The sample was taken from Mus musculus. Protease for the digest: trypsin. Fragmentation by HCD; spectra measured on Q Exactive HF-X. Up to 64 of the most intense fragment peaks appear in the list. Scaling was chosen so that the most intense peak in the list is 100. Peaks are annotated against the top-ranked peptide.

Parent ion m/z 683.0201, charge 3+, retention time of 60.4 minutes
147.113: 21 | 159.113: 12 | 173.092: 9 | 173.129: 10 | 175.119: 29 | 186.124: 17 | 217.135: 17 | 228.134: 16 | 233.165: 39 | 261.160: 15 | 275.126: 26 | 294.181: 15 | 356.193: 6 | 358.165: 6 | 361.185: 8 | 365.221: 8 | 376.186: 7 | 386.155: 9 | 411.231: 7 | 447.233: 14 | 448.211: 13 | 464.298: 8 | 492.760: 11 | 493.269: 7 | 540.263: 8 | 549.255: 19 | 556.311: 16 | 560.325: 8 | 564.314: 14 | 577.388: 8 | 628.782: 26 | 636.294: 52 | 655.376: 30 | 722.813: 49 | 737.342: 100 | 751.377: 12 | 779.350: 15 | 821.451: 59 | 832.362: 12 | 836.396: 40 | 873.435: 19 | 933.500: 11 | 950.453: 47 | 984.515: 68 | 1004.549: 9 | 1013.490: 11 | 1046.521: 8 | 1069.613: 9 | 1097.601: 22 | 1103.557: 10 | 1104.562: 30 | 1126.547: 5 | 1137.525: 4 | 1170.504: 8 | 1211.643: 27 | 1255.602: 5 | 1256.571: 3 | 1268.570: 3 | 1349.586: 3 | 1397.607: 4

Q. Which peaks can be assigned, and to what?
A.
| m/z | ion |
|---|---|
| 175.119 | y1 +R |
| 361.185 | y3 +GE |
| 448.211 | y4 +S |
| 636.294 | y6 +ST |
| 737.342 | y7 +T |
| 950.453 | y9 +NV |
| 464.298 | b4 |
| 577.388 | b5 +L |
| 821.451 | b7 +ED |
| 411.231 | b7^2 |
| 984.515 | b8 +Y |
| 492.760 | b8^2 |
| 1097.601 | b9 +I |
| 1211.643 | b10 +N |
| 1046.521 | y10-17 |
| 228.134 | internal-IN |

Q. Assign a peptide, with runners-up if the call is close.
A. RPPILEDYINVTSTSGER (very strong)

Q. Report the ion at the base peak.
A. m/z 737.342: y7, the last 7 residues (TSTSGER), charge 1+.